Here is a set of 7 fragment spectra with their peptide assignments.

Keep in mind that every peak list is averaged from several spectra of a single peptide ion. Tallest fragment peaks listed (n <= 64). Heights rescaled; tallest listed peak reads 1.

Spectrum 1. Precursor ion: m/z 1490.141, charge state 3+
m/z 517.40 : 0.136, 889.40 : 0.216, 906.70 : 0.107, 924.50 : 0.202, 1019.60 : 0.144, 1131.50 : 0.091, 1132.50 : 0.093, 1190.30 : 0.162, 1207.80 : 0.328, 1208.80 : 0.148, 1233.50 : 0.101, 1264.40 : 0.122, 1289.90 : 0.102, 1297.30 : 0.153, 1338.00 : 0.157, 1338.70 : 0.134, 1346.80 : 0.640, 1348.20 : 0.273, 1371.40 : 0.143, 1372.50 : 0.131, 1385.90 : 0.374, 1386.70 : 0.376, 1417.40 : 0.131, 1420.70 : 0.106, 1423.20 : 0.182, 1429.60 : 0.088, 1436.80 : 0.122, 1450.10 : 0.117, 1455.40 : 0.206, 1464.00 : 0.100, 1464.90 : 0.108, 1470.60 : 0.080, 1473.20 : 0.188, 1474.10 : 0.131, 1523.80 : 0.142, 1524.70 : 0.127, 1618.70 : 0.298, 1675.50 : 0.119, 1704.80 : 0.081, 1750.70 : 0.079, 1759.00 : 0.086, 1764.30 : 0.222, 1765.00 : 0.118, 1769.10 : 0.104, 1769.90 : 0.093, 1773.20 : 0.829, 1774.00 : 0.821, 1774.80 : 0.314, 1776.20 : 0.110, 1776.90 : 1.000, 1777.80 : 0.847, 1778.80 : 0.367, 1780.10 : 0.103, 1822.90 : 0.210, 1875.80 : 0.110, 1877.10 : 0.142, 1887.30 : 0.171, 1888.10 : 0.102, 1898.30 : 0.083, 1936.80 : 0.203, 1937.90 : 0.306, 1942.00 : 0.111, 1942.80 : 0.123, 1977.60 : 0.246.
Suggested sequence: GKQPGEVEVPVIGGHSGVTILPLLSQVPGVSFTEQEVADLTKR
Probability correct: 90%
Modifications: none
Chemical formula: C199H327N53O63
Backbone bonds with an ion: 16 of 42
Organism: Escherichia coli
Interpreted peaks:
1776.90 → y16
1777.80 → y16 13C
1773.20 → y34^2
1346.80 → b27^2
1386.70 → b28-18^2 or b28-17^2
1385.90 → y40^3
1207.80 → y22^2
1618.70 → y31^2
1822.90 → y35^2
1936.80 → y37^2
924.50 → b9
1473.20 → b30^2
1887.30 → y36^2
1338.00 → b27-18^2
1297.30 → b26^2
1371.40 → y25^2
1523.80 → y13
517.40 → y4
1524.70 → y13 13C
1942.80 → b20 13C
1436.80 → y12
1264.40 → y23^2
1942.00 → b20
1875.80 → y17
1420.70 → y26^2
1289.90 → y11
1233.50 → b25^2 or b12
1759.00 → y16-18

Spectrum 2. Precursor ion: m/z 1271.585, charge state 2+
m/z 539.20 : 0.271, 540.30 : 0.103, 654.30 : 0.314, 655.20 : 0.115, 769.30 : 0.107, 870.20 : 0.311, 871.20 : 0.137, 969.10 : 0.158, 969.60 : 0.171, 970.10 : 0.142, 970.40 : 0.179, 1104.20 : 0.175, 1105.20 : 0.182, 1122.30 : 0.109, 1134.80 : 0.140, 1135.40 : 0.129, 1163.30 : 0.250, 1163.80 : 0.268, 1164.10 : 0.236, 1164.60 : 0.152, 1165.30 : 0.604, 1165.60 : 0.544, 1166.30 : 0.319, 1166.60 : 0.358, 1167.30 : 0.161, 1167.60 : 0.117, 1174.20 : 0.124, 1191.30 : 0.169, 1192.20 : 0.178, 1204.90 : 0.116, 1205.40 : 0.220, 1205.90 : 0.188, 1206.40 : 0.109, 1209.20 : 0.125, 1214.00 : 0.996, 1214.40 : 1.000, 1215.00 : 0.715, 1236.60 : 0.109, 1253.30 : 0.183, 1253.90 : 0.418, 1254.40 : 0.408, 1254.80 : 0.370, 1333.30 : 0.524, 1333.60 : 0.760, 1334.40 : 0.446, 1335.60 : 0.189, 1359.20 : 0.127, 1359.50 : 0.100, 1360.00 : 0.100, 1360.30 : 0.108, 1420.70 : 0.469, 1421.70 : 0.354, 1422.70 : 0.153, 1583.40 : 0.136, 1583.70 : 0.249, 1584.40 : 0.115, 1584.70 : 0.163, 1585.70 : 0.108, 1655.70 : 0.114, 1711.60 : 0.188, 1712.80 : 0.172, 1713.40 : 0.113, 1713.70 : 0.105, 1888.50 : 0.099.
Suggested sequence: DTGPNTGGMGAYSPAPVVTDDVHQR
Probability correct: 99%
Modifications: none
Chemical formula: C106H164N32O39S
Backbone bonds with an ion: 13 of 24
Organism: Escherichia coli
Interpreted peaks:
1214.40 → y24^2
1333.60 → y12
1165.30 → y10
1420.70 → y13
1334.40 → y12 13C
1421.70 → y13 13C
654.30 → y5
870.20 → y7
539.20 → y4
1163.80 → y23^2
1583.70 → y14
1711.60 → y16
1105.20 → b12-17
969.60 → y8
1191.30 → b13-18
1209.20 → b13
655.20 → y5 13C
1655.70 → b18-17
1122.30 → b12
1236.60 → y11
769.30 → y6
540.30 → y4 13C
1359.50 → b15-18

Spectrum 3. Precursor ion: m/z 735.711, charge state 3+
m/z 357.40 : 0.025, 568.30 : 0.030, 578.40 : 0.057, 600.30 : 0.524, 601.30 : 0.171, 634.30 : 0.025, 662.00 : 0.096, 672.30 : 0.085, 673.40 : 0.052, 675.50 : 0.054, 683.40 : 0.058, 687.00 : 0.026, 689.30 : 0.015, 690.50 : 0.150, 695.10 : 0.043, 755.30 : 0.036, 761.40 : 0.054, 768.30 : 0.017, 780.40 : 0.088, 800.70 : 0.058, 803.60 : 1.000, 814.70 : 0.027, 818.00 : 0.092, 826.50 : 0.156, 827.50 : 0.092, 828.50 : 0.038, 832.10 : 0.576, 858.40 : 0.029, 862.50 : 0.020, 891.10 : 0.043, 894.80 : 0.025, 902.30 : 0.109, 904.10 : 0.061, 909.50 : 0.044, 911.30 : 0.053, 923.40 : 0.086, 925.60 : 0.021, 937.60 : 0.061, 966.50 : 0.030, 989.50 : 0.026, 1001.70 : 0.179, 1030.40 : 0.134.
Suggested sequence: GIDLQVEAGDFYALLGPNGAGK
Probability correct: 90%
Modifications: none
Chemical formula: C99H153N25O32
Backbone bonds with an ion: 9 of 21
Organism: Escherichia coli
Interpreted peaks:
803.60 → b15^2
832.10 → b16^2
600.30 → y7
1001.70 → b20^2
601.30 → y7 13C
826.50 → y9 or b8
690.50 → y14^2 or b13^2
1030.40 → b21^2
662.00 → y13^2
937.60 → b18^2
904.10 → y18^2
755.30 → b7
357.40 → y8^2

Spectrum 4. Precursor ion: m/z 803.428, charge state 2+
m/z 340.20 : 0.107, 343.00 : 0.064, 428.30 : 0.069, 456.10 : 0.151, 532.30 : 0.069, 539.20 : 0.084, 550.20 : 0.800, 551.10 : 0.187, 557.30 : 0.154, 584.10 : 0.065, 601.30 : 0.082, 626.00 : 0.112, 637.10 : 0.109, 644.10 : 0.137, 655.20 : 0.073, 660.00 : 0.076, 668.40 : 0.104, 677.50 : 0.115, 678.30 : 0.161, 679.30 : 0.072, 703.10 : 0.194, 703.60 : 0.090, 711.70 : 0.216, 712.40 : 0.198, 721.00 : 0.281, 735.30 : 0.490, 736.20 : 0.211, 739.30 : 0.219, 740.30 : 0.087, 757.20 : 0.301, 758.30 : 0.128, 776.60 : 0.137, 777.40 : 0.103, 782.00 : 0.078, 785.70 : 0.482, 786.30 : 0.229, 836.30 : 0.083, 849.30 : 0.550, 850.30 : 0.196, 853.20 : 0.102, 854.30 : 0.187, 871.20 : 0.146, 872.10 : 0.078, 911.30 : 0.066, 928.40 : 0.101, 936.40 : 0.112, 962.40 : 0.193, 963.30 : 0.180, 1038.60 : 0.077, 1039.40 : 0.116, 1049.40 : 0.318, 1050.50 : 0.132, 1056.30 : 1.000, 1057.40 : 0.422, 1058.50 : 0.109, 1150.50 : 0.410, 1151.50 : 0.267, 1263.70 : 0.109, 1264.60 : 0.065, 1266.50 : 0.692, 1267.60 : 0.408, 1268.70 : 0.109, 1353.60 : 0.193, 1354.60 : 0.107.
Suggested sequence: AGDVITSLNGKPISSF
Probability correct: 99%
Modifications: none
Chemical formula: C71H116N18O24
Backbone bonds with an ion: 11 of 15
Organism: Escherichia coli
Interpreted peaks:
1056.30 → b11
550.20 → y5
1266.50 → b13
849.30 → y8
735.30 → y7
1057.40 → b11 13C
1150.50 → y11
1267.60 → b13 13C
1049.40 → y10
757.20 → b8
721.00 → b15^2
1151.50 → y11 13C
739.30 → b8-18 or y14^2
736.20 → y7 13C
850.30 → y8 13C
962.40 → y9
1353.60 → b14
854.30 → b9-17
551.10 → y5 13C
678.30 → y6
557.30 → b6
456.10 → b5
871.20 → b9
644.10 → b7
1050.50 → y10 13C
758.30 → b8 13C
1039.40 → b11-17
1263.70 → y12
1354.60 → b14 13C
928.40 → b10
539.20 → b6-18
872.10 → b9 13C
1038.60 → b11-18
679.30 → y6 13C
428.30 → a5
911.30 → b10-17
1264.60 → y12 13C
343.00 → b4

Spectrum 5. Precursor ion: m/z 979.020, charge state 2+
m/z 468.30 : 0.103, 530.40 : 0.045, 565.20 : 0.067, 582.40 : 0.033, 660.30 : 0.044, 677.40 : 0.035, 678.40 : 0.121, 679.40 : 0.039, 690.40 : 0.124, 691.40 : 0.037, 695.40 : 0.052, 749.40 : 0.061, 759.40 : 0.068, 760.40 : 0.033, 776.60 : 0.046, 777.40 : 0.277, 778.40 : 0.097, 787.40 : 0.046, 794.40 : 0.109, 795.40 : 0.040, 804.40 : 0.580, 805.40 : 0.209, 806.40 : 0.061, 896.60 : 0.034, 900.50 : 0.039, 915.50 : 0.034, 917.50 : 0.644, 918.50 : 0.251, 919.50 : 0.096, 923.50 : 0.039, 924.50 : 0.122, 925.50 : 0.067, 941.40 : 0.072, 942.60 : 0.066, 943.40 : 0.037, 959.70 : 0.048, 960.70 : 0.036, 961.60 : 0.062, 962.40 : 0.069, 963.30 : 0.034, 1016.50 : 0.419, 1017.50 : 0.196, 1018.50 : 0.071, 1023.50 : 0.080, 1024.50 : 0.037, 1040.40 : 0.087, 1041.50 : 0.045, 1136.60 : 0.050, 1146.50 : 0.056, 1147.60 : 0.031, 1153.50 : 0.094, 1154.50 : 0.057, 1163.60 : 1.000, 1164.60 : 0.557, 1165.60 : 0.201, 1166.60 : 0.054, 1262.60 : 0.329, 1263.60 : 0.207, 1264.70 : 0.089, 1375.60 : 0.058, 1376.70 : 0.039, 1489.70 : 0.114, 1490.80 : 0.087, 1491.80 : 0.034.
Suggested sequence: E[-18.0106]KLDNLVFVINC[+57.0215]NLQR
Probability correct: 99%
Modifications: cyclisation to pyroglutamate on E1 and carbamidomethylation on C12
Chemical formula: C86H141N25O25S
Backbone bonds with an ion: 9 of 15
Organism: Escherichia coli
Interpreted peaks:
1163.60 → y9
917.50 → y7
804.40 → y6
1164.60 → y9 13C
1016.50 → y8
1262.60 → y10
777.40 → b7-17
918.50 → y7 13C
805.40 → y6 13C
1263.60 → y10 13C
1017.50 → y8 13C
690.40 → y5
924.50 → b8-17
678.40 → b6-17
1489.70 → y12
794.40 → b7
468.30 → b4
778.40 → b7-17 13C
1153.50 → b10
1490.80 → y12 13C
1040.40 → b9
1023.50 → b9-17
941.40 → b8
925.50 → b8-17 13C
565.20 → b5-17
1375.60 → y11
1154.50 → b10 13C
1146.50 → y9-17
695.40 → b6
1136.60 → b10-17
776.60 → b7-18
787.40 → y6-17
1041.50 → b9 13C
530.40 → y4
795.40 → b7 13C
900.50 → y7-17
679.40 → b6-17 13C
1376.70 → y11 13C
691.40 → y5 13C
1024.50 → b9-17 13C
677.40 → b6-18
1147.60 → y9-17 13C

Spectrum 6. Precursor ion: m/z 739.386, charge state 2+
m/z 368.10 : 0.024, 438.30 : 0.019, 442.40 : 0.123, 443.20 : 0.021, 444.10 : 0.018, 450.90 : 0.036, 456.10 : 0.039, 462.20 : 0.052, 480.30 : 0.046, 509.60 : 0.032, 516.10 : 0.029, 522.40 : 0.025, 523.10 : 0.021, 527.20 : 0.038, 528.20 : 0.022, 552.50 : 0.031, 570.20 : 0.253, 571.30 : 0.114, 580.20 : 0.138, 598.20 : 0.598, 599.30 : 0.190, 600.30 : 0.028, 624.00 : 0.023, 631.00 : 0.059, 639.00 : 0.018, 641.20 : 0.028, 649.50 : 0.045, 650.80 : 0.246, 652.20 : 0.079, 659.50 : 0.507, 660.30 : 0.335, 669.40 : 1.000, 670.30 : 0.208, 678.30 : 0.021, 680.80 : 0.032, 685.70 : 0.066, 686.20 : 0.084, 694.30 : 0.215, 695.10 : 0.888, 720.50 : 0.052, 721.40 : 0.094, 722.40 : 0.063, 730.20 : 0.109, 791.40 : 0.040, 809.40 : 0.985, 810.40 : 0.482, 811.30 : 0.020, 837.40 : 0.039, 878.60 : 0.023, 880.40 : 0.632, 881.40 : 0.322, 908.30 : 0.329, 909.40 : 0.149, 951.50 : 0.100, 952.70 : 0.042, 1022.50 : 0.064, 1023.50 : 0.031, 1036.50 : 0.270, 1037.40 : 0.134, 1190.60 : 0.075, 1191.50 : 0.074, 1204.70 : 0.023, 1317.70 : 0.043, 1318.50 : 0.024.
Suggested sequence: ESAPAAAAPAAQPALAA
Probability correct: 99%
Modifications: none
Chemical formula: C64H104N18O22
Backbone bonds with an ion: 9 of 16
Organism: Escherichia coli
Interpreted peaks:
669.40 → b8
809.40 → y9
880.40 → y10
598.20 → b7
810.40 → y9 13C
908.30 → b11
881.40 → y10 13C
1036.50 → b12
570.20 → y6 or a7
694.30 → y8-18
670.30 → b8 13C
599.30 → b7 13C
909.40 → b11 13C
580.20 → b7-18
1037.40 → b12 13C
442.40 → y5
730.20 → precursor-18^2
951.50 → y11
1190.60 → y14
1022.50 → y12
1317.70 → b15
791.40 → y9-18
456.10 → b5
837.40 → b10
527.20 → b6
1023.50 → y12 13C
368.10 → b4-17
1318.50 → b15 13C
443.20 → y5 13C
438.30 → b5-18

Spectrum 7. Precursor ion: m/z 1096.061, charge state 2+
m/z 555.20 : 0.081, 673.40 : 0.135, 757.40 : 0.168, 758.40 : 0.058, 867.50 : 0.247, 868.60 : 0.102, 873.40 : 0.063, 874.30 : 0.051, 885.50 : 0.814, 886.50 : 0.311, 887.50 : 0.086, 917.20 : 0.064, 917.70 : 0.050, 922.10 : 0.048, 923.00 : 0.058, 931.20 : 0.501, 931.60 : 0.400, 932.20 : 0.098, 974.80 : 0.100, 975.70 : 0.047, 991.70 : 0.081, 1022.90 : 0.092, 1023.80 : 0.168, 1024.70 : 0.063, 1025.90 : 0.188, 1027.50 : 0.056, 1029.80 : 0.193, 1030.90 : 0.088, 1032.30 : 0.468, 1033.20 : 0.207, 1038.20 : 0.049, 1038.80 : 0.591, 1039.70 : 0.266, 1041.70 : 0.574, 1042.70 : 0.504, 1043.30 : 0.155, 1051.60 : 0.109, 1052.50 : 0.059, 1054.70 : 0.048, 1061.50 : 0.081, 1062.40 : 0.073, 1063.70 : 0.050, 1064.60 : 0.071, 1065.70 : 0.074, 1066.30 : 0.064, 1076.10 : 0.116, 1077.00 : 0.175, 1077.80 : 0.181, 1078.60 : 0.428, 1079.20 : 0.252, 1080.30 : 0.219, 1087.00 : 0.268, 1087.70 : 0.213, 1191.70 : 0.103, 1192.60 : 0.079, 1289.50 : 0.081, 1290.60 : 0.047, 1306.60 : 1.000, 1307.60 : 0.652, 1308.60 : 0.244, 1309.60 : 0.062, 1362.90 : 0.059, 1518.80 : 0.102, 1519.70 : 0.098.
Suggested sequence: DREGIVQVFFDPDRADALK
Probability correct: 90%
Modifications: none
Chemical formula: C97H151N27O31
Backbone bonds with an ion: 5 of 18
Organism: Escherichia coli
Interpreted peaks:
1306.60 → b11
885.50 → y8
1307.60 → b11 13C
1038.80 → y18^2
931.20 → b16^2
886.50 → y8 13C
1087.00 → precursor-18^2
867.50 → y8-18 or y15^2
673.40 → y6
1191.70 → b10
1518.80 → b13
1519.70 → b13 13C
1289.50 → b11-17
1192.60 → b10 13C
1027.50 → b9-17
1290.60 → b11-17 13C

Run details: Organism(s): Escherichia coli. MS2 fragmentation method: CID. Fragments were measured at unit resolution, so match them within 0.5 m/z.